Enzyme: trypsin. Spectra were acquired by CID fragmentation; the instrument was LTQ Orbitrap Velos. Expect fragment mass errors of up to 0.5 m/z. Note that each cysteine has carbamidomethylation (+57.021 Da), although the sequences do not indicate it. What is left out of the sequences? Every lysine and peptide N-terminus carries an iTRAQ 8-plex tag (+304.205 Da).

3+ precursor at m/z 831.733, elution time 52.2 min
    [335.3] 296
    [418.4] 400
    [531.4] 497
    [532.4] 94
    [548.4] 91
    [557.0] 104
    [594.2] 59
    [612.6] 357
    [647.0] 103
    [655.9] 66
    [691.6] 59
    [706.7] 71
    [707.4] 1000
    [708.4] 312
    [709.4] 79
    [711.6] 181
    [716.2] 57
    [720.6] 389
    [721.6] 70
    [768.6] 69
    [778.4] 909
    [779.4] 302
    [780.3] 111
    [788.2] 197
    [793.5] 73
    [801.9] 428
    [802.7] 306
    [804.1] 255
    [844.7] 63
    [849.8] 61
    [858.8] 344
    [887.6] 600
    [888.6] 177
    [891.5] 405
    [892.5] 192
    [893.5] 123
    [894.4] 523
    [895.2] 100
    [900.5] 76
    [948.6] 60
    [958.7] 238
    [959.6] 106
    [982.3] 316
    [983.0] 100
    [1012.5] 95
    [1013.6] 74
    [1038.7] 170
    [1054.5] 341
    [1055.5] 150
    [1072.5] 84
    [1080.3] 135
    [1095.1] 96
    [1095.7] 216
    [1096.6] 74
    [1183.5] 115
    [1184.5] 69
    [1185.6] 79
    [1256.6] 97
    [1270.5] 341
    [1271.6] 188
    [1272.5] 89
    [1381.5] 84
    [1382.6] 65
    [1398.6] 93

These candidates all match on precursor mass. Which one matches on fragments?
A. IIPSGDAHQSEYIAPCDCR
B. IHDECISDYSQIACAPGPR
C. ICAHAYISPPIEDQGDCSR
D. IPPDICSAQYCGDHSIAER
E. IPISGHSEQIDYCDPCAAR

Answer: A

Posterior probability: 99%
Peak assignments: 335.3 y2 +CR; 707.4 y5 +PCD; 778.4 y6 +A; 891.5 y7 +I; 1054.5 y8 +Y; 1183.5 y9 +E; 1270.5 y10 +S; 1398.6 y11 +Q; 768.6 y12++ +H; 804.1 y13++ +A; 982.3 y17++; 1038.7 y18++ +I; 418.4 b1 +I; 531.4 b2 +I; 887.6 b6; 958.7 b7 +A; 1095.7 b8 +H; 548.4 b8++; 612.6 b9++ +Q; 655.9 b10++ +S; 720.6 b11++ +E; 801.9 b12++ +Y; 858.8 b13++ +I; 894.4 b14++ +A; 1080.3 b17++ +PCD; 647.0 b10-H2O++; 711.6 b11-H2O++; 849.8 b13-H2O++; 532.4 b2 iso1; 708.4 y5 iso1; 779.4 y6 iso1; 888.6 b6 iso1; 892.5 y7 iso1; 959.6 b7 iso1; 1055.5 y8 iso1; 1096.6 b8 iso1; 1184.5 y9 iso1; 1271.6 y10 iso1